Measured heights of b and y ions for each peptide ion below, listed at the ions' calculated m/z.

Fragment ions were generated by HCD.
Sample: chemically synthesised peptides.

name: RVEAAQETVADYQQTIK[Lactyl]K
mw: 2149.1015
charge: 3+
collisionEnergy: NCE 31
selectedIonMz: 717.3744
peak_mz: [147.113, 228.632, 264.150, 328.180, 345.213, 347.229, 385.219, 392.701, 443.225, 456.257, 460.313, 527.294, 561.361, 583.806, 633.340, 655.352, 667.323, 689.419, 731.352, 784.395, 817.478, 885.442, 980.541, 984.511, 997.507, 1002.505, 1055.548, 1095.568, 1166.605, 1170.575, 1265.674, 1366.721, 1461.697, 1495.764]
h: [10000, 419, 866, 3320, 366, 9097, 1486, 1093, 4126, 3167, 4316, 5415, 4307, 657, 268, 5376, 392, 3013, 149, 3911, 3777, 7046, 2358, 2240, 645, 461, 556, 4451, 4705, 3850, 127, 720, 157, 80]
assignment: ["y1", "b4 2+", "b5 2+", "b6 2+", "y5 2+", "y2", "b3", "b7 2+", "b8 2+", "b4", "y3", "b5", "y4", "y9 2+", "y10 2+", "b6", "b12 2+", "y5", "b13 2+", "b7", "y6", "b8", "y7", "b9", "y17 2+", "b17 2+", "b10", "y8", "y9", "b11", "y10", "y11", "b13", "y12"]

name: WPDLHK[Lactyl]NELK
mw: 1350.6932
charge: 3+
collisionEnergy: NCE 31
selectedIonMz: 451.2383
peak_mz: [147.113, 260.197, 284.139, 325.158, 352.203, 389.239, 420.732, 477.274, 482.238, 503.282, 534.788, 546.759, 583.314, 603.301, 703.398, 840.457, 953.541, 1068.568]
h: [7998, 3911, 859, 194, 262, 534, 1533, 2198, 156, 1783, 2527, 311, 10000, 150, 2539, 1646, 407, 453]
assignment: ["y1", "y2", "b2", "b5 2+", "y5 2+", "y3", "y6 2+", "y7 2+", "b7 2+", "y4", "y8 2+", "b8 2+", "y9 2+", "b9 2+", "y5", "y6", "y7", "y8"]

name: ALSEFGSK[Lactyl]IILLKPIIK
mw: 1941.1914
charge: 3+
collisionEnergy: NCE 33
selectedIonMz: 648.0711
peak_mz: [147.113, 185.128, 187.144, 260.197, 272.160, 470.334, 598.429, 625.944, 669.460, 697.971, 711.513, 771.505, 824.597, 879.542, 937.681, 1050.765, 1250.881, 1394.934]
h: [3171, 7812, 751, 2695, 1864, 10000, 5112, 594, 1407, 3569, 4985, 5771, 7446, 1534, 9146, 4575, 1362, 1382]
assignment: ["y1", "b2", "y3 2+", "y2", "b3", "y4", "y5", "y10 2+", "y11 2+", "y12 2+", "y6", "y13 2+", "y7", "y15 2+", "y8", "y9", "y10", "y12"]

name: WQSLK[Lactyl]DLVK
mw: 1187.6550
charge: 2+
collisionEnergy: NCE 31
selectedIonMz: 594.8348
peak_mz: [147.113, 246.181, 315.145, 359.265, 402.177, 474.292, 674.408, 787.492, 830.404, 874.524, 943.488, 1002.583, 1042.557]
h: [4622, 1594, 2703, 1122, 649, 1554, 1700, 2194, 315, 10000, 354, 1600, 218]
assignment: ["y1", "y2", "b2", "y3", "b3", "y4", "y5", "y6", "b6", "y7", "b7", "y8", "b8"]

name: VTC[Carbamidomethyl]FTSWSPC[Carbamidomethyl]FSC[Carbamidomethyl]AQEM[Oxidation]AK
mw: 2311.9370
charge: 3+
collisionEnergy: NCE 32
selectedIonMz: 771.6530
peak_mz: [147.113, 201.123, 218.150, 365.185, 470.697, 494.228, 609.270, 622.286, 693.324, 903.368, 1056.918, 1066.466, 1344.538, 1373.565, 1460.597]
h: [9131, 6787, 3667, 1812, 684, 10000, 476, 3877, 4983, 273, 151, 341, 651, 381, 482]
assignment: ["y1", "b2", "y2", "y3", "y8 2+", "y4", "b5", "y5", "y6", "y15 2+", "y17 2+", "b9", "y11", "b11", "b12"]

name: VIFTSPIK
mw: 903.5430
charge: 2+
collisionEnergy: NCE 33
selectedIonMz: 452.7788
peak_mz: [147.113, 213.160, 260.197, 357.250, 444.282, 545.329, 692.398, 758.445, 805.482]
h: [1421, 2354, 677, 5474, 2585, 1860, 10000, 334, 1334]
assignment: ["y1", "b2", "y2", "y3", "y4", "y5", "y6", "b7", "y7"]

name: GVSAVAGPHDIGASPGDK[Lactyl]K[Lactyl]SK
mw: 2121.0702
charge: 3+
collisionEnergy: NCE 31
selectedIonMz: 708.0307
peak_mz: [147.113, 157.097, 234.145, 244.129, 315.166, 388.706, 403.716, 434.261, 452.243, 495.759, 566.791, 616.330, 634.377, 687.344, 742.373, 749.404, 776.405, 790.899, 819.410, 854.929, 903.478, 904.463, 939.981, 983.497, 988.490, 990.510, 1004.516, 1061.537, 1061.547, 1118.569, 1132.575, 1231.653]
h: [4219, 9316, 3337, 4954, 3870, 339, 671, 1099, 10000, 2563, 231, 1191, 1670, 482, 597, 2091, 2637, 3506, 1647, 4790, 7607, 4954, 1979, 8008, 750, 103, 1396, 141, 141, 3757, 919, 2078]
assignment: ["y1", "b2", "y2", "b3", "b4", "b9 2+", "y6 2+", "y3", "y7 2+", "y8 2+", "b13 2+", "y11 2+", "y4", "b16 2+", "y13 2+", "y5", "b9", "y14 2+", "y15 2+", "y16 2+", "y7", "y17 2+", "y18 2+", "y19 2+", "b20 2+", "y8", "b11", "b12", "y9", "y10", "b13", "y11"]

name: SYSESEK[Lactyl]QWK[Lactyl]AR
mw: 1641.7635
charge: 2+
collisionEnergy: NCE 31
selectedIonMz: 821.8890
peak_mz: [175.119, 246.156, 251.103, 338.135, 446.272, 467.177, 480.767, 554.209, 588.804, 632.351, 653.325, 683.252, 696.841, 760.410, 883.368, 960.526, 1011.427, 1089.569, 1176.601, 1197.506, 1305.643, 1392.675, 1397.622, 1468.659]
h: [6611, 10000, 7251, 3911, 6675, 1189, 862, 289, 504, 9170, 250, 135, 65, 8032, 648, 7300, 436, 3411, 9692, 164, 2998, 5801, 38, 79]
assignment: ["y1", "y2", "b2", "b3", "y3", "b4", "y6 2+", "b5", "y8 2+", "y4", "y9 2+", "b6", "y10 2+", "y5", "b7", "y6", "b8", "y7", "y8", "b9", "y9", "y10", "b10", "b11"]

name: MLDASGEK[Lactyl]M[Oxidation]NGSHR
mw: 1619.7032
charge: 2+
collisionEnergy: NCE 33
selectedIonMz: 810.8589
peak_mz: [175.119, 360.159, 917.426, 1103.490, 1190.522, 1376.586]
h: [10000, 9551, 5830, 6187, 4990, 5381]
assignment: ["y1", "b3", "y7", "y9", "y10", "y12"]

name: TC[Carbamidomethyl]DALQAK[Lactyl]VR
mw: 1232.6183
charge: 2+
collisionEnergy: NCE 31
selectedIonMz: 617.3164
peak_mz: [175.119, 274.187, 393.745, 448.150, 474.303, 480.726, 545.341, 673.399, 689.292, 786.483, 857.520, 960.445, 972.547, 1059.514]
h: [4172, 1489, 66, 10, 2122, 50, 5542, 9395, 91, 5928, 4006, 79, 10000, 357]
assignment: ["y1", "y2", "y6 2+", "b4", "y3", "b8 2+", "y4", "y5", "b6", "y6", "y7", "b8", "y8", "b9"]

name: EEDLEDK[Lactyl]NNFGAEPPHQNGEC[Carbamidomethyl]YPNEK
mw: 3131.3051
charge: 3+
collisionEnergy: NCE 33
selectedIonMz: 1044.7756
peak_mz: [147.113, 259.092, 276.155, 374.119, 487.251, 650.314]
h: [1338, 1492, 1460, 3911, 10000, 2291]
assignment: ["y1", "b2", "y2", "b3", "y4", "y5"]

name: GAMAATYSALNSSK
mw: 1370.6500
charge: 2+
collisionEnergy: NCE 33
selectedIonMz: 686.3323
peak_mz: [129.066, 147.113, 260.106, 321.177, 331.143, 435.220, 435.222, 548.304, 619.341, 706.373, 869.436, 970.484, 1041.521, 1112.558]
h: [1188, 8965, 7051, 1893, 3835, 4338, 4338, 3457, 3748, 7646, 5352, 10000, 8921, 4280]
assignment: ["b2", "y1", "b3", "y3", "b4", "y4", "y8 2+", "y5", "y6", "y7", "y8", "y9", "y10", "y11"]

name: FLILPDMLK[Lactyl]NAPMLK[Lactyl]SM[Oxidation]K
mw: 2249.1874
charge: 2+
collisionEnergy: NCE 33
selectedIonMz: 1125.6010
peak_mz: [147.113, 261.160, 294.148, 374.244, 381.180, 581.296, 694.380, 830.448, 922.474, 993.511, 1107.554, 1307.670, 1763.874]
h: [790, 10000, 360, 3762, 1700, 730, 366, 364, 3149, 1016, 1208, 728, 1203]
assignment: ["y1", "b2", "y2", "b3", "y3", "y4", "y5", "b7", "y7", "y8", "y9", "y10", "y14"]

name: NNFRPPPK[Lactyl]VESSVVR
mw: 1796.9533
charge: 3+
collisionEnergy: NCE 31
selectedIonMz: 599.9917
peak_mz: [175.119, 229.093, 274.187, 373.256, 376.162, 412.214, 460.288, 512.272, 532.263, 536.803, 547.320, 585.330, 629.315, 633.856, 676.362, 711.907, 713.360, 775.431, 785.441, 823.421, 842.462, 975.547, 1023.537, 1072.600, 1122.605]
h: [10000, 861, 917, 475, 513, 478, 548, 968, 3123, 285, 3906, 1633, 493, 1141, 5864, 1172, 352, 5654, 6016, 3169, 1611, 795, 2461, 2179, 1063]
assignment: ["y1", "b2", "y2", "y3", "b3", "b7 2+", "y4", "b8 2+", "b4", "y9 2+", "y5", "y10 2+", "b5", "y11 2+", "y6", "y12 2+", "b12 2+", "y7", "y13 2+", "b7", "y14 2+", "y8", "b8", "y9", "b9"]